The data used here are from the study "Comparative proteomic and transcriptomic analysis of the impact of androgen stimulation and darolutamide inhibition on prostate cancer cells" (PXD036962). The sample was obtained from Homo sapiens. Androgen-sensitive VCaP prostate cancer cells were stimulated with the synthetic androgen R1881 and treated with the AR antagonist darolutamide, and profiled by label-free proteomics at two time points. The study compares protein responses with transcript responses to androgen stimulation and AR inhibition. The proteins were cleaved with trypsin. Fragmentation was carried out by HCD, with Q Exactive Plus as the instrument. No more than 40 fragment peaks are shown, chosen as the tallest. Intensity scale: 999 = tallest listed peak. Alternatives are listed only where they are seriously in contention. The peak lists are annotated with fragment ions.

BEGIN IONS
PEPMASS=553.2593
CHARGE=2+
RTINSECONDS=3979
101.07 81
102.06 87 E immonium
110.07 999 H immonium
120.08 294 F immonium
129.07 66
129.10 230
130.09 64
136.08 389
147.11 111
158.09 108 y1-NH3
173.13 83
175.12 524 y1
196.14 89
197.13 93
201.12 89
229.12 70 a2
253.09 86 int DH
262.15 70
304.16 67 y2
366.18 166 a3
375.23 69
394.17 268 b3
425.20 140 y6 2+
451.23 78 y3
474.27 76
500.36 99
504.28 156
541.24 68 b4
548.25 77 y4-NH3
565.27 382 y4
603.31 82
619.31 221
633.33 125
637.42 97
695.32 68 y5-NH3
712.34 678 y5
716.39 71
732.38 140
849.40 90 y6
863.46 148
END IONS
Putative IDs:
1. (fo)-LDHFNFER | 90%
Modified residues: formylation on the N-terminus
Formula: C50H68N14O15
Calculated monoisotopic mass: 1104.4989 Da
Bonds covered: 6 of 7
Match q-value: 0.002
Order not shown by the fragments: L1-D2